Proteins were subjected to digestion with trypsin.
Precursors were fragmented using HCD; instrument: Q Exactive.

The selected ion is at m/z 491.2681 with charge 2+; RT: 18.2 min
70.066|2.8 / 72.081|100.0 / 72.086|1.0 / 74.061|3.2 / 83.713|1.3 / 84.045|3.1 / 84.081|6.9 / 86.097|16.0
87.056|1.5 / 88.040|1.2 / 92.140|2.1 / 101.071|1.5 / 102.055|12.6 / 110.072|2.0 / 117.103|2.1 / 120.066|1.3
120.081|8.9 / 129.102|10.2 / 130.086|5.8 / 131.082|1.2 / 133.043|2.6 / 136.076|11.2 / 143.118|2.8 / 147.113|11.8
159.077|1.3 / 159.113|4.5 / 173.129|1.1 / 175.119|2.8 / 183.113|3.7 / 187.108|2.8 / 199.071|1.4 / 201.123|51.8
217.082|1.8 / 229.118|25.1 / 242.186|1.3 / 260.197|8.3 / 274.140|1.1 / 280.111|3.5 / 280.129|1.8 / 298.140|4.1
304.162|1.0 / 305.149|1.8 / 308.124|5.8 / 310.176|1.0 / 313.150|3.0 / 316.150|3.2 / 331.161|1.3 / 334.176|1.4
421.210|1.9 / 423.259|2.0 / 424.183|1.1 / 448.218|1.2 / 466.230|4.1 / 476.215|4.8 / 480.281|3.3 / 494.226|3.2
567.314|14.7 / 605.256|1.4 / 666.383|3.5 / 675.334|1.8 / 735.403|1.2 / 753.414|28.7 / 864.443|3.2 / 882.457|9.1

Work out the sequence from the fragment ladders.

The precursor has m/z 491.2681 and charge 2+, which gives a neutral mass of 980.522 Da.

y ladder, starting at 19.018 for water plus a proton, read from the C-terminus:
y1 147.113: +128.095 = K
y2 260.197: +113.084 = L/I
y3 423.259: +163.062 = Y
y4 480.281: +57.022 = G
y5 567.314: +87.033 = S
y6 666.383: +99.069 = V
y7 753.414: +87.031 = S
y8 882.457: +129.043 = E
From the last y ion to the intact peptide (MH+): 99.07 = V

b ladder (N-terminus first), start = proton (1.007):
b2 229.118: +228.111 = possibly D + L/I, or E + V, or M + P (order not shown)
b3 316.150: +87.032 = S

The peptide assignment is VESVSGYIK, for which the calculated mass is 980.518 Da. Caveat: nothing in these steps tells L from I.

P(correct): 0.99
Peak labels: immonium V at 72.081; immonium E-H2O at 84.045; immonium K-NH3 at 84.081; immonium L/I at 86.097; immonium E at 102.055; y1-H2O at 129.102; y1-NH3 at 130.086; immonium Y at 136.076; y1 at 147.113; int(SV-CO) at 159.113; int(SV) at 187.108; int(ES-H2O) at 199.071; a2 at 201.123; int(ES) at 217.082; b2 at 229.118; y2-H2O at 242.186; y2 at 260.197; int(SVS) at 274.140; b3-H2O at 298.140; int(SGY) at 308.124; b3 at 316.150; int(SVSG) at 331.161; int(GYI) at 334.176; int(SGYI) at 421.210; y3 at 423.259; y4 at 480.281; y5 at 567.314; y6 at 666.383; y7-H2O at 735.403; y7 at 753.414; y8-H2O at 864.443; y8 at 882.457